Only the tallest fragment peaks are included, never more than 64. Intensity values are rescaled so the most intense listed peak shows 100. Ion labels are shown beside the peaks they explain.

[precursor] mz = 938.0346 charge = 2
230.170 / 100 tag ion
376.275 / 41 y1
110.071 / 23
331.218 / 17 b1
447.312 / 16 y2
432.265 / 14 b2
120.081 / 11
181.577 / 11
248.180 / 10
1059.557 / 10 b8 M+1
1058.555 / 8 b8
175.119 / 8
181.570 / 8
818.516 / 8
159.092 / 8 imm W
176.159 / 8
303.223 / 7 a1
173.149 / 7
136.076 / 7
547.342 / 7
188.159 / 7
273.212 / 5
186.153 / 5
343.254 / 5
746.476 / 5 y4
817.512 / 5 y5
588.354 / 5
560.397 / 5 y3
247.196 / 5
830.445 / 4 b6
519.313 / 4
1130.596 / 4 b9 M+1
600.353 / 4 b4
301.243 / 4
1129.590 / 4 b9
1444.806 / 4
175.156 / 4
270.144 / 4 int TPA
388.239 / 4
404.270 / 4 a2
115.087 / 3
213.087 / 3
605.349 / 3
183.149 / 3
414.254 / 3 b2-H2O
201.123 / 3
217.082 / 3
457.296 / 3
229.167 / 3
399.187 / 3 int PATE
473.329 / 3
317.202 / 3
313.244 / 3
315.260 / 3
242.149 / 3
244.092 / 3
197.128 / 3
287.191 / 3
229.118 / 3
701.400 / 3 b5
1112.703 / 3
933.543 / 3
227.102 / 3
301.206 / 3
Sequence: [+229.1629]-TTPATELDAWLAK[+229.1629]
Reliability: near certain
Theoretical neutral mass: 1874.0555 Da
Bonds covered: 10 of 12
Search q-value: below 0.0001
Order not fixed by the main ion series: P3-A4, L7-D8

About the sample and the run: Sampled organism(s): Mus musculus. Conditions of this sample: strain: C57BL/6J background; material: hippocampus; time: postnatal day 20; extract: total proteome (phospho-enrichment flow-through), high-pH reversed-phase fraction; tmt mix: 5 control and 5 Ndr1/2 double knockout hippocampi; fraction: high-pH fraction 4. Protein digestion was performed with trypsin. Fragmentation was carried out by HCD, with Orbitrap Eclipse as the instrument.